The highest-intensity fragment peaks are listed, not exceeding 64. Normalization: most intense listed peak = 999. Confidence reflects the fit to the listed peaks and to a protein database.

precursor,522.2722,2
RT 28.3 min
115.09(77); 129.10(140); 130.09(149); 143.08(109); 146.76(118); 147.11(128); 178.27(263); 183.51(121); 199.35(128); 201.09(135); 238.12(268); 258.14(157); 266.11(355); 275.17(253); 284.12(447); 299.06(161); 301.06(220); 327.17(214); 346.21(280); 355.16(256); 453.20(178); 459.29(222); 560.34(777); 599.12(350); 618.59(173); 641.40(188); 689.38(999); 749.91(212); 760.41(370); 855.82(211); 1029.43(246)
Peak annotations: {"147.11": "y(1) +K", "275.17": "y(2) +Q", "346.21": "y(3) +A", "459.29": "y(4) +L", "560.34": "y(5) +T", "689.38": "y(6) +E", "760.41": "y(7) +A", "284.12": "b(3) +[Gln->pyro-Glu]-QTA", "355.16": "b(4) +A", "129.10": "y(1)-H2O", "130.09": "y(1)-NH3", "258.14": "y(2)-NH3", "266.11": "b(3)-H2O", "327.17": "a(4)", "115.09": "internal AA-CO", "143.08": "internal AA", "201.09": "internal AE"}
Candidates:
- [Gln->pyro-Glu]-QTAAETLAQK (99%)
PTMs: cyclisation to pyroglutamate on the N-terminus
Explained intensity: 64%
Bond coverage: 7 of 9
Protein: Pyruvate dehydrogenase E1 component subunit alpha (pdhA, P60089)
Position in protein: 215-224
Species: Staphylococcus aureus
Measured neutral mass: 1042.530 Da
Order not shown by the fragments: Q1-A3

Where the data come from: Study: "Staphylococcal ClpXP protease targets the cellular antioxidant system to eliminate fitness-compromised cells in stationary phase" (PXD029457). The biological material was derived from Staphylococcus aureus. Protease: trypsin. Recorded on Orbitrap Fusion Lumos.